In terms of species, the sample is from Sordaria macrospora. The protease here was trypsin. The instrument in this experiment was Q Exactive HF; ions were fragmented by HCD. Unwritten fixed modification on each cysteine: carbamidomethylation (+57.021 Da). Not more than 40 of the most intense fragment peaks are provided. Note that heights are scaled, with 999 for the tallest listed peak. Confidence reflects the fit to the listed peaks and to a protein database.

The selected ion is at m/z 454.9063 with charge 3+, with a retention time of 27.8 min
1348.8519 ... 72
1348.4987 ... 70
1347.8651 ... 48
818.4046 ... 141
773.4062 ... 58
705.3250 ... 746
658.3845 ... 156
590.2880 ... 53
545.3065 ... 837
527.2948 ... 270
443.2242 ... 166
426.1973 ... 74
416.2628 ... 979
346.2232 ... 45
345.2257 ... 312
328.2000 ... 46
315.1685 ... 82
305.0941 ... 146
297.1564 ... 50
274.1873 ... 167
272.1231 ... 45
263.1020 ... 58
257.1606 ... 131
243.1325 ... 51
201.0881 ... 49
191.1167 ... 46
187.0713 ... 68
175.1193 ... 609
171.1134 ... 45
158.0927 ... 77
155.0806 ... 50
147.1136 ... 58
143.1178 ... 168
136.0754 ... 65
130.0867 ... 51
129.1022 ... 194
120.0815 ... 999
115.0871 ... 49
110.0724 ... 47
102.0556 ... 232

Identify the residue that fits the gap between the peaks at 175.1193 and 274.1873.
Measured gap 99.0680 versus residue mass 99.0684: a match to valine (V).

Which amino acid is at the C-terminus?
R, arginine.

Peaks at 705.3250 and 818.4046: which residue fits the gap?
The residue mass of leucine or isoleucine (L/I) is 113.0841, which matches the gap of 113.0796.

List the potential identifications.
- KGEQFDIEAAVR: 99%

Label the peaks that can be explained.
120.0815 = imm F, 416.2628 = y4, 545.3065 = y5, 705.3250 = b6, 175.1193 = y1, 345.2257 = y3, 527.2948 = y5-18, 102.0556 = imm E, 143.1178 = int. AV-28, 274.1873 = y2, 443.2242 = b4, 658.3845 = y6, 818.4046 = b7, 257.1606 = y2-17, 315.1685 = b3, 158.0927 = y1-17, 426.1973 = b4-17, 187.0713 = int. GE, 773.4062 = y7, 263.1020 = int. FD, 590.2880 = b5, 243.1325 = int. IE, 297.1564 = b3-18, 201.0881 = int. EA, 328.2000 = y3-17, 272.1231 = int. EAA, 171.1134 = int. AV

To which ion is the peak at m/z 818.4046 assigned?
m/z 818.4046 is due to b7, that is, the first 7 residues (KGEQFDI), charge 1+.

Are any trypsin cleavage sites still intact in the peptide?
Total missed: 1 (after K1).